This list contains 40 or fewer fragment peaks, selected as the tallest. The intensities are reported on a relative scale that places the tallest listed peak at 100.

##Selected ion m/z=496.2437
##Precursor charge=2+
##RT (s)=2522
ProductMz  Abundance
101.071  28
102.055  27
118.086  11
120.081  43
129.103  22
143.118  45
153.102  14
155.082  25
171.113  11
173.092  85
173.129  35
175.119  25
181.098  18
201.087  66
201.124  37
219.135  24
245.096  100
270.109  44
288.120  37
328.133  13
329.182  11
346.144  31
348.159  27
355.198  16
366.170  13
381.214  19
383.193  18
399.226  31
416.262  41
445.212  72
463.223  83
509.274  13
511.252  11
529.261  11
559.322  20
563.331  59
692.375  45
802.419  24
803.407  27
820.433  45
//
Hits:
#1 AESLQPM[Oxidation]TV (high)
Elemental formula: C41H70N10O16S | Calculated mass: 990.4692 Da | Matched intensity: 59% | Bonds covered: 6 of 8 | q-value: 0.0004 | Protein's organism: Homo sapiens
Fragment assignments: 118.086 (y(1)) | 219.135 (y(2)) | 366.170 (y(3)) | 463.223 (y(4)) | 201.087 (b(2)) | 288.120 (b(3)) | 529.261 (b(5)) | 201.124 (y(2)-H2O) | 348.159 (y(3)-H2O) | 399.226 (y(4)-CH4SO) | 445.212 (y(4)-H2O) | 270.109 (b(3)-H2O) | 383.193 (b(4)-H2O) | 511.252 (b(5)-H2O) | 173.092 (a(2)) | 245.096 (int PM[Oxidation]) | 328.133 (int PM[Oxidation]T-H2O) | 329.182 (int SLQ) | 346.144 (int PM[Oxidation]T) | 101.071 (imm(Q)) | 102.055 (imm(E))

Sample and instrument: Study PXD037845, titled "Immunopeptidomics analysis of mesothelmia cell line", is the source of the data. The sample was taken from Homo sapiens. There was no protease digestion in this experiment. Note that the instrument was Orbitrap Fusion.